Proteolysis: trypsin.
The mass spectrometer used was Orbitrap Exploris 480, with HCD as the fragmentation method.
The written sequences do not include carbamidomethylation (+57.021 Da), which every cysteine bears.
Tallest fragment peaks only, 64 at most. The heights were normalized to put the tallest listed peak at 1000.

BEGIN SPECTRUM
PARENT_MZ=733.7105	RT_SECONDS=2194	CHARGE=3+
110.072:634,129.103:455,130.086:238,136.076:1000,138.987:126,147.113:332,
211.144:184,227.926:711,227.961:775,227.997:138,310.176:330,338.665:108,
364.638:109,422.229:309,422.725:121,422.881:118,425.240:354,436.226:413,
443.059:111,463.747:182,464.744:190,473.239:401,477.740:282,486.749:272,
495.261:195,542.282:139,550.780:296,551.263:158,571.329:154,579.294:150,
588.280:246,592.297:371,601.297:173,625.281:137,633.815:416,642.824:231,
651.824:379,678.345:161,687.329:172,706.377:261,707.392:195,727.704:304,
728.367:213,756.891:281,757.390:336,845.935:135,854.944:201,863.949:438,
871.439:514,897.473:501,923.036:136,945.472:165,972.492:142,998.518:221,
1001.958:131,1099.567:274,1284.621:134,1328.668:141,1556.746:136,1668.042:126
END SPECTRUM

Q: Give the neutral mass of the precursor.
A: Applying (m/z − 1.00728) × 3 yields 2198.110 Da.

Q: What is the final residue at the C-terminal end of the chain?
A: K, lysine.

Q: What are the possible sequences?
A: TRLEAYHTQTTPLVDYYK (confidence 0.99)

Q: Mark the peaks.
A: [(136.076, "imm Y"), (110.072, "imm H"), (871.439, "b7"), (897.473, "y7"), (129.103, "y1-H2O"), (863.949, "b15++"), (436.226, "b7++"), (473.239, "y3"), (651.824, "b11++"), (592.297, "b10-H2O++"), (425.240, "internal-PLVD"), (757.390, "b13++ 13C"), (147.113, "y1"), (310.176, "y2"), (727.704, "prec-H2O+++"), (550.780, "b9++"), (477.740, "b8-H2O++"), (756.891, "b13++"), (1099.567, "y9"), (486.749, "b8++"), (130.086, "y1-NH3"), (642.824, "b11-H2O++"), (998.518, "y8"), (854.944, "b15-H2O++"), (211.144, "internal-PL"), (601.297, "b10++"), (687.329, "y5"), (945.472, "b16++"), (571.329, "b5"), (972.492, "b8"), (1328.668, "y11"), (1284.621, "b11-H2O")]

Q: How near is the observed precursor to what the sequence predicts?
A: The calculated m/z is 733.7075, so the error is +4.0 ppm.

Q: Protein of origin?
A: Adenylate kinase 2, mitochondrial (AK2, G5B5K5, Heterocephalus glaber), residues 185 to 202.

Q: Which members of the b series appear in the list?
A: b5, b7, b8, b9, b10, b11, b13, b15 and b16.